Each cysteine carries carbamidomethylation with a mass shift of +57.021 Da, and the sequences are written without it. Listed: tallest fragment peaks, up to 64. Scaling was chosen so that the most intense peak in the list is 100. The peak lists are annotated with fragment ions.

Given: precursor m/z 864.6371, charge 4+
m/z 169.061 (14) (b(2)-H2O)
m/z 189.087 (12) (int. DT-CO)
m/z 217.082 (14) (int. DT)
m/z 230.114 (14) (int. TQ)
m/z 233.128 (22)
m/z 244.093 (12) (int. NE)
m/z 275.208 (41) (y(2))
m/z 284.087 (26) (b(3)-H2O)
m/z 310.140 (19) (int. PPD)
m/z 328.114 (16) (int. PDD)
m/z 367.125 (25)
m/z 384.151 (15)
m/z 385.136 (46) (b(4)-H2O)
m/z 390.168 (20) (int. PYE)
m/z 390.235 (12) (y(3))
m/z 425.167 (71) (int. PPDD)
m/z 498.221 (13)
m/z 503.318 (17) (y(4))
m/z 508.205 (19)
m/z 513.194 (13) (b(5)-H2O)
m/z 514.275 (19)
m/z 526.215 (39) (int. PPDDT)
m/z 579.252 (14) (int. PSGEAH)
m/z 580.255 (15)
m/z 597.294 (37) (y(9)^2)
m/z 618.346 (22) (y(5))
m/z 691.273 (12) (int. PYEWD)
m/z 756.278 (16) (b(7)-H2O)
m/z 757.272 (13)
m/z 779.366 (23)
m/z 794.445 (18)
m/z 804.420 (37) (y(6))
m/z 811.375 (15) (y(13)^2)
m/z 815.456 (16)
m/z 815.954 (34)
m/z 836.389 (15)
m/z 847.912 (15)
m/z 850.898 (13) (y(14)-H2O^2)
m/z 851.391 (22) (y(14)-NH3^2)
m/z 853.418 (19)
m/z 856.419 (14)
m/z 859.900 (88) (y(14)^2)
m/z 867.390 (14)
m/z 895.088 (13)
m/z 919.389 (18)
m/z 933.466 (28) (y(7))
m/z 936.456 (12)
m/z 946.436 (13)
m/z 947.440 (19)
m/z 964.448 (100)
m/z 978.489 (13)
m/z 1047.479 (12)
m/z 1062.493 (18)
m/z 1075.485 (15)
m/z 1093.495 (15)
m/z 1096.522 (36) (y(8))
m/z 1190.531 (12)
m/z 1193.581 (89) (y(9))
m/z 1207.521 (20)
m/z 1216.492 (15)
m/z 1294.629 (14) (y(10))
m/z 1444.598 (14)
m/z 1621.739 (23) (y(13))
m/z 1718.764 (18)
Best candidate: EGDTQNEPSGEAHSLGQPPDDTPYEWDLDKK
Confidence in the match: 0.90
Formula: C147H215N39O58; Calculated monoisotopic mass: 3454.5073 Da; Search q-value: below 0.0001; Protein's organism: Mus musculus; Precursor neutral mass: 3454.519 Da; Residues the ladder does not order: E1-Q17, P19-D21

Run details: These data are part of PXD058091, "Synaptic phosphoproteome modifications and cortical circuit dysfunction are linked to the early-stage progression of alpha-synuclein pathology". The specimen is from Mus musculus. Sample conditions: strain: C57; material: sensorimotor cortex homogenate; treatment: alpha-synuclein preformed fibrils; time: 3 months post-injection; extract: phosphopeptide enrichment (PolyMAC). Enzyme: trypsin. The peptide ions were fragmented by HCD; the mass spectrometer was Orbitrap Fusion Lumos.